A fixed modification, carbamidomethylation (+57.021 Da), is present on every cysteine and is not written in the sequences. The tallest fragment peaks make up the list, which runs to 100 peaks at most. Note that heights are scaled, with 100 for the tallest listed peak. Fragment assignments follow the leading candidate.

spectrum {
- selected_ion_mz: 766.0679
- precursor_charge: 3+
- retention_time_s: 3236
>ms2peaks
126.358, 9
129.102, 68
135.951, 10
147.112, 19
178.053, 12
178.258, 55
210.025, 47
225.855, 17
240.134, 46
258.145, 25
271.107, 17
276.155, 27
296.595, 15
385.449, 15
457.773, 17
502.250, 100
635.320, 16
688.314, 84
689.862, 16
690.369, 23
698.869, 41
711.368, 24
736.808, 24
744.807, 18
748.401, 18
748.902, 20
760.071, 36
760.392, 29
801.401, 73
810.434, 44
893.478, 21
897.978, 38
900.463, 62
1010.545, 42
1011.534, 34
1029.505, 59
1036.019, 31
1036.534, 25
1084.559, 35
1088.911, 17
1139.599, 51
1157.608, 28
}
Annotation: 147.112 = y1 +K | 276.155 = y2 +E | 502.250 = y4 +PE | 688.314 = y6 +GE | 801.401 = y7 +I | 900.463 = y8 +V | 1029.505 = y9 +E | 1157.608 = y10 +K | 1036.019 = y19(2+) | 1084.559 = y20(2+) +P | 711.368 = b7 | 810.434 = b8 +V | 1010.545 = b10 +TV | 1139.599 = b11 +E | 698.869 = b13(2+) +KE | 748.401 = b14(2+) +V | 897.978 = b17(2+) +IGE | 129.102 = y1-18 | 258.145 = y2-18 | 635.320 = y11-17(2+) | 893.478 = b9-18 | 689.862 = b13-18(2+) | 760.071 = p-18(3+) | 760.392 = p-17(3+) | 690.369 = b13-18(2+) isotope | 748.902 = b14(2+) isotope
Rank 1: KPGEAEVVTVEKEVIGEPEEK (confident, 99%)
Modifications: none
Chemical formula: C100H166N24O37
Error: -1.2 ppm
Share of listed intensity explained: 73%
Bond coverage: 13 of 20
Stretches of unproven order: G3-V7, T9-V10, G16-E17, P18-E19

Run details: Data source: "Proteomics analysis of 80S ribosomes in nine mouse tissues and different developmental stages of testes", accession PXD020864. The sample analysed here came from Mus musculus. Sample conditions: material: testis; time: adult; extract: 80S ribosome (monosome) proteins. Protease for the digest: trypsin. Instrument = Orbitrap Fusion Lumos; fragmentation = HCD.